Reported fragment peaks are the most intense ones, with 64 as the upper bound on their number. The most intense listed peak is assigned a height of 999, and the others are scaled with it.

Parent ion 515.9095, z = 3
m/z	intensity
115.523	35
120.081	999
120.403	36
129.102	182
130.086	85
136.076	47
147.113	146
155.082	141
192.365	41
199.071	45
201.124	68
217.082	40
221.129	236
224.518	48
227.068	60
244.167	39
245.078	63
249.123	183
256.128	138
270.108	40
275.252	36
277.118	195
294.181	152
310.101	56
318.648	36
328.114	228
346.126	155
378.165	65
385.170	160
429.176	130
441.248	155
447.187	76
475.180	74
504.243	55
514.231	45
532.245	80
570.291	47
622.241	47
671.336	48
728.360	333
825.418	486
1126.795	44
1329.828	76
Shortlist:
  EDTFEVPGTEFFK (confidence 99%)
PTMs: none; Monoisotopic mass: 1544.7035 Da; Mass error: +2.1 ppm; Matched intensity: 81%; Cleavages seen: 10 of 12; From protein: Aminopeptidase (SMACR_00380, A0A8S8ZP02); Location: 621-633; Species: Sordaria macrospora; Measured neutral mass: 1544.707 Da; Order not shown by the fragments: E1-D2, F4-E5
Marked peaks: imm. F at 120.081, y7 at 825.418, y6 at 728.360, y3++ at 221.129, b3-H2O at 328.114, int. FE at 277.118, int. TF at 249.123, y1-H2O at 129.102, int. PGTE at 385.170, b3 at 346.126, y3 at 441.248, y2 at 294.181, y1 at 147.113, int. PG at 155.082, int. PGT at 256.128, y1-NH3 at 130.086, b4-H2O at 475.180, int. TFE at 378.165, b2 at 245.078, b2-H2O at 227.068, y5 at 671.336, y4 at 570.291, b5 at 622.241, a2 at 217.082

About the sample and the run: Sample from Sordaria macrospora. Digestion of the proteins employed trypsin. Instrument: Q Exactive HF; fragmentation: HCD.